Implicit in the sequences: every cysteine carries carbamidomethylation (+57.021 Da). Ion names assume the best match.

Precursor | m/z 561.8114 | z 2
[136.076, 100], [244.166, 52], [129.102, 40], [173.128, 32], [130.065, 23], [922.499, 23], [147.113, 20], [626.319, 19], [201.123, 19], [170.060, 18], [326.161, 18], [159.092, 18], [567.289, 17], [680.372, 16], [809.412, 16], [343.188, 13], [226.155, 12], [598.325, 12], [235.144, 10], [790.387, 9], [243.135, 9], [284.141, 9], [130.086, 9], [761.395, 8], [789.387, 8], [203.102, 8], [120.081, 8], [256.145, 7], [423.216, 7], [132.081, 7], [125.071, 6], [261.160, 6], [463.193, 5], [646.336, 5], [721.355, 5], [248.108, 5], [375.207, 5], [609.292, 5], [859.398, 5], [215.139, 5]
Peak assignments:
567.289: y5+
680.372: y6+ +I
809.412: y7+ +E
922.499: y8+ +L
201.123: b2+ +TV
173.128: a2+
136.076: immonium Y
ID: TVLEIGYTRA
Conf.: probable
Chemical formula: C50H83N13O16 | Calculated mass: 1121.6081 Da | Precursor error: +0.2 ppm | Backbone bonds with an ion: 4 of 9 | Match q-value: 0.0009 | Neutral mass: 1121.608 Da | Cleavage: one end was not made by the enzyme | Order not fixed by the main ion series: T1-V2, G6-A10

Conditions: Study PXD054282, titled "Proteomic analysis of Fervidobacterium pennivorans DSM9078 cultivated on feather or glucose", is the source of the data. Species: Fervidobacterium pennivorans DSM 9078. Conditions of this sample: strain: DSM 9078; genome: CP003260. Peptides were produced with trypsin as the protease. Run on Orbitrap Exploris 480.